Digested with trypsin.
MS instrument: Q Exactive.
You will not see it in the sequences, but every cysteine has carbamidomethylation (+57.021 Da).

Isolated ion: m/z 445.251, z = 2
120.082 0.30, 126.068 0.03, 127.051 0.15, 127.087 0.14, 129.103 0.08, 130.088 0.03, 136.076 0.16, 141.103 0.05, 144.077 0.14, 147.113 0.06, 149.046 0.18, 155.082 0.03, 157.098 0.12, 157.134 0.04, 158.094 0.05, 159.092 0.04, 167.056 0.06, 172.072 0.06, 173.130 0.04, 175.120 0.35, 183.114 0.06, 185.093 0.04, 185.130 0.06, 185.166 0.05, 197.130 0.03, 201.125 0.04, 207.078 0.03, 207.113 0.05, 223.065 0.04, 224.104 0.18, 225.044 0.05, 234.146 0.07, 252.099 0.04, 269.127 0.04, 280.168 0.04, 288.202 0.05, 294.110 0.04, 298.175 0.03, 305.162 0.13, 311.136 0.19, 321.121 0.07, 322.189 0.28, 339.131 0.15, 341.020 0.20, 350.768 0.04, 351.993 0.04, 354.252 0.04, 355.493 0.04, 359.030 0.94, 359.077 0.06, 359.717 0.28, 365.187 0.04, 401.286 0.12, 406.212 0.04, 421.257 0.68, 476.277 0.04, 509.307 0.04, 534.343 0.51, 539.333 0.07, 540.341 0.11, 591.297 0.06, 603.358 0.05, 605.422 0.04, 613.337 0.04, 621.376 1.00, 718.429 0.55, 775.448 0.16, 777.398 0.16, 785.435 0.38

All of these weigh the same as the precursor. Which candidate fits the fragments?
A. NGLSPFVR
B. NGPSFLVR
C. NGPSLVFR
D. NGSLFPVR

Answer: C
How many b and y ions match? 6 for A, 8 for B, 10 for C and 5 for D.

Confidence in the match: confident
Peak labels:
m/z 175.120: y1
m/z 322.189: y2
m/z 421.257: y3
m/z 534.343: y4
m/z 621.376: y5
m/z 718.429: y6
m/z 359.717: y6²⁺
m/z 775.448: y7
m/z 172.072: b2
m/z 269.127: b3
m/z 158.094: y1-NH3
m/z 305.162: y2-NH3
m/z 603.358: y5-H2O
m/z 252.099: b3-NH3
m/z 339.131: b4-NH3
m/z 144.077: a2
m/z 127.087: internal GP-CO
m/z 155.082: internal GP
m/z 157.098: internal PS-CO
m/z 173.130: internal SL-CO
m/z 183.114: internal SL-H2O
m/z 185.093: internal PS
m/z 201.125: internal SL
m/z 280.168: internal PSL-H2O
m/z 298.175: internal PSL
m/z 120.082: Imm-F